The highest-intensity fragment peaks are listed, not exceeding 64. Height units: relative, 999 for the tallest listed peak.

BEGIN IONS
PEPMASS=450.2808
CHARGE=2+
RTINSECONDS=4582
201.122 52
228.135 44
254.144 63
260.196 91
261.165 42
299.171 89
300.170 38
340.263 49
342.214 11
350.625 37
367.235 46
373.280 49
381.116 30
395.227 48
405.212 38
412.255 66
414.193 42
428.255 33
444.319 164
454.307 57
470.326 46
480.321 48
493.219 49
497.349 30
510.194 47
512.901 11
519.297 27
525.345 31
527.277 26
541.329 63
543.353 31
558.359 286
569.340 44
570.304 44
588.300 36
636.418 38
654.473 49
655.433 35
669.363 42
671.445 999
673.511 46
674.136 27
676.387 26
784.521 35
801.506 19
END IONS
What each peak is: y_2 +LK at 260.196; y_3 +L at 373.280; y_4 +A at 444.319; y_5 +N at 558.359; y_6 +L at 671.445; y_7 +L at 784.521; b_5 at 527.277; y_5-NH3 at 541.329; a_2 at 201.122; LN internal at 228.135; LNA internal at 299.171; LLNA internal at 412.255
Likeliest peptide: DLLNALLK
P(correct): 99%
Also possible: none
Modified residues: none
Backbone bonds with an ion: 6 of 7
Neutral mass: 898.547 Da

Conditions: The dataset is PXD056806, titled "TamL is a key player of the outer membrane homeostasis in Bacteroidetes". The sample under study is from Flavobacterium johnsoniae. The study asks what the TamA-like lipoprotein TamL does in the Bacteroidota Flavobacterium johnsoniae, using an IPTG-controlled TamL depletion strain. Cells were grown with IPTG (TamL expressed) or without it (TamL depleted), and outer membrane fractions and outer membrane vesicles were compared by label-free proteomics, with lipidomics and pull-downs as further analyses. Sample details: medium: CYE medium. Enzymatic digestion was performed using trypsin. Data acquired on timsTOF Pro.